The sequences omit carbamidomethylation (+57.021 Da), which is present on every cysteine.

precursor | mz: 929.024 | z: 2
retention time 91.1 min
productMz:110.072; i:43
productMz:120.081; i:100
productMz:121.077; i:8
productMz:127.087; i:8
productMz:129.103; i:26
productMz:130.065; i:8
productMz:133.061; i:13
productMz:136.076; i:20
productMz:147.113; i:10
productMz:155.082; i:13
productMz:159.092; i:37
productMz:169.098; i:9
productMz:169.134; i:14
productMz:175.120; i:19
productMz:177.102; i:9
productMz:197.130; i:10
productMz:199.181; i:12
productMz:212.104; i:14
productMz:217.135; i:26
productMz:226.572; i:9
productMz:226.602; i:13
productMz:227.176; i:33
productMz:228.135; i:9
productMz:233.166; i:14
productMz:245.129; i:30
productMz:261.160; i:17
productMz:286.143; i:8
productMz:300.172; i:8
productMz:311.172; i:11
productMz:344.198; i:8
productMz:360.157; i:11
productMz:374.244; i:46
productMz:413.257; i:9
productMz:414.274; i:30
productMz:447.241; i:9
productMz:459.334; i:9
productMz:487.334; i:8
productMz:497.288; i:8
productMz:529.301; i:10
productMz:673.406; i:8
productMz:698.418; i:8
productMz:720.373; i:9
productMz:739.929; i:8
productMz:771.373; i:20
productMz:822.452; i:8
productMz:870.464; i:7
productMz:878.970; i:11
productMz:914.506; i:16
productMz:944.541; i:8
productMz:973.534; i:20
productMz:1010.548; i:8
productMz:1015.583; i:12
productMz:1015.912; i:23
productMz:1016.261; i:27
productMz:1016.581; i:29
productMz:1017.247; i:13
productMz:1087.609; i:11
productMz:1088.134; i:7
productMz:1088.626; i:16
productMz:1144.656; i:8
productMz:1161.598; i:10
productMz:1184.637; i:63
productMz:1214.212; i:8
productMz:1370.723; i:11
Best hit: LLFLWPNPSFIDPAVK
Confidence: 99%
Modified residues: none | Calculated monoisotopic mass: 1856.0236 Da | Matched intensity: 40% | Cleavages seen: 8 of 15 | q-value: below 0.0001 | Protein: (thale cress) hypothetical protein (At3g20680, A0A384KMG1) | Taxon: Arabidopsis thaliana
Annotated peaks:
  147.113 y1+ +K
  414.274 y4+ +PAV
  529.301 y5+ +D
  973.534 y9+
  1184.637 y11+ +PN
  1370.723 y12+ +W
  227.176 b2+ +LL
  374.244 b3+ +F
  487.334 b4+ +L
  673.406 b5+ +W
  129.103 y1-H2O+
  199.181 a2+
  459.334 a4+
  447.241 FLW internal
  120.081 Imm-F
  159.092 Imm-W

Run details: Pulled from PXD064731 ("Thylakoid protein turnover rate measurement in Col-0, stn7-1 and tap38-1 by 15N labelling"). The biological source of the sample is Arabidopsis thaliana. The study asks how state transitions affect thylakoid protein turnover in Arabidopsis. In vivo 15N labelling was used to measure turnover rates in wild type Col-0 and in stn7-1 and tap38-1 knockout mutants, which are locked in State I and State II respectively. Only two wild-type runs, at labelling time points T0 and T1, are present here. Conditions of this sample: strain: Col-0; genotype: wild type; treatment: 15N metabolic labelling. Protease for the digest: trypsin. Acquired on Orbitrap Exploris 240 with HCD.